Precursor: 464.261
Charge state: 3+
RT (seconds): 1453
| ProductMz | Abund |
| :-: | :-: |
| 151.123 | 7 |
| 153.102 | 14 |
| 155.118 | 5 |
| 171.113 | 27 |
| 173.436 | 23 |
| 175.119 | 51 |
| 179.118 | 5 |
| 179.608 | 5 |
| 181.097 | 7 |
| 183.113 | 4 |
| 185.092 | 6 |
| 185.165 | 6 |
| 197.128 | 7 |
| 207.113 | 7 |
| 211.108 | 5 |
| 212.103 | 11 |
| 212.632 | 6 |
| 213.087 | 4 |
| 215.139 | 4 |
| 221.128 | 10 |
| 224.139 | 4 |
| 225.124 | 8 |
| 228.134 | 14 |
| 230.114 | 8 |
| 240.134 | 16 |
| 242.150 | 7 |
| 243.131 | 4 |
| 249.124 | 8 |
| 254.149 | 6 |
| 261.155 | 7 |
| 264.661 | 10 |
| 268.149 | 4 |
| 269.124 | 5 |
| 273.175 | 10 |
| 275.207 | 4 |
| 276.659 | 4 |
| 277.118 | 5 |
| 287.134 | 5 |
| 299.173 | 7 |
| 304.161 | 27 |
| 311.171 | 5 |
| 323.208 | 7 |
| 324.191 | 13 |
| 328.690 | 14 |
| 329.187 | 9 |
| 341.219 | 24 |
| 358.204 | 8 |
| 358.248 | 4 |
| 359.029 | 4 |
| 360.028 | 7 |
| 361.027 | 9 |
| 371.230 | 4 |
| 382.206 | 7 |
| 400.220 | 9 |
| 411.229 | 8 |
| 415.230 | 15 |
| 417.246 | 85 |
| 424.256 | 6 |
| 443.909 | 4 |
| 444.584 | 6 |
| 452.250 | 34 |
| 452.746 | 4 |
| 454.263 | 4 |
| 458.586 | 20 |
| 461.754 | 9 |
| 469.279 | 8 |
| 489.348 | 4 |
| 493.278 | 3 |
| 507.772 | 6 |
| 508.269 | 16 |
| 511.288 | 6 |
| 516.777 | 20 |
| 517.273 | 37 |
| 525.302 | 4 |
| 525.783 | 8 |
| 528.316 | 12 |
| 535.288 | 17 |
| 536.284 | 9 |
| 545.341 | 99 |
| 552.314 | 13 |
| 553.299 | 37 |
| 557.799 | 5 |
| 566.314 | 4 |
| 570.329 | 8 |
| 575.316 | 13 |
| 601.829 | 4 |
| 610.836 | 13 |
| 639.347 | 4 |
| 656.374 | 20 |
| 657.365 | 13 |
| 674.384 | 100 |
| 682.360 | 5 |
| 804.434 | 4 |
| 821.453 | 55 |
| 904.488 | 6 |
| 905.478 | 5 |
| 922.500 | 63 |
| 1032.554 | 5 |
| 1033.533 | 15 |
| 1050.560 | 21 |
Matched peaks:
- b1, 171.113
- y1, 175.119
- internal QT-H2O, 212.103
- internal TF-CO, 221.128
- b2-H2O, 224.139
- b2-NH3, 225.124
- internal VQ, 228.134
- internal QT, 230.114
- b2, 242.150
- internal TF, 249.124
- y4-NH3(2+), 264.661
- y4(2+), 273.175
- b5-H2O(2+), 276.659
- internal FE, 277.118
- y2-NH3, 287.134
- internal AVQ, 299.173
- y2, 304.161
- b3-H2O, 323.208
- b3-NH3, 324.191
- y5-H2O(2+), 328.690
- b3, 341.219
- internal EKL, 371.230
- y3-NH3, 400.220
- y6(2+), 411.229
- y3, 417.246
- b4-NH3, 452.250
- y7-H2O(2+), 452.746
- parent-NH3(3+), 458.586
- y7(2+), 461.754
- b4, 469.279
- y8-H2O(2+), 516.777
- y8-NH3(2+), 517.273
- y8(2+), 525.783
- y4-NH3, 528.316
- y4, 545.341
- b5-H2O, 552.314
- b5-NH3, 553.299
- y9-H2O(2+), 566.314
- b5, 570.329
- y9(2+), 575.316
- y10-H2O(2+), 601.829
- y10(2+), 610.836
- y5-H2O, 656.374
- y5, 674.384
- y6, 821.453
- y7-H2O, 904.488
- y7-NH3, 905.478
- y7, 922.500
- y8-H2O, 1032.554
- y8-NH3, 1033.533
- y8, 1050.560
Candidate: (+42.01)-KAVQTFEKLER (0.90)
Calculated monoisotopic mass: 1389.7616 Da
Matched intensity: 74%
Protein: Polyribonucleotide nucleotidyltransferase (pnp, Q18BI4)
Location: 256-266
Species: Clostridioides difficile
Measured neutral mass: 1389.761 Da
Order taken from the database: none

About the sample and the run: The analysed material came from Clostridioides difficile 630. RNA-binding proteins of Clostridium difficile strain 630 were captured from cell lysate with biotinylated bait RNAs on streptavidin beads and identified by mass spectrometry. Sample details: strain: 630; material: cell lysate; extract: RNA-bait pull-down eluate (streptavidin beads). Proteins were digested with trypsin. Setup: Orbitrap Fusion, HCD.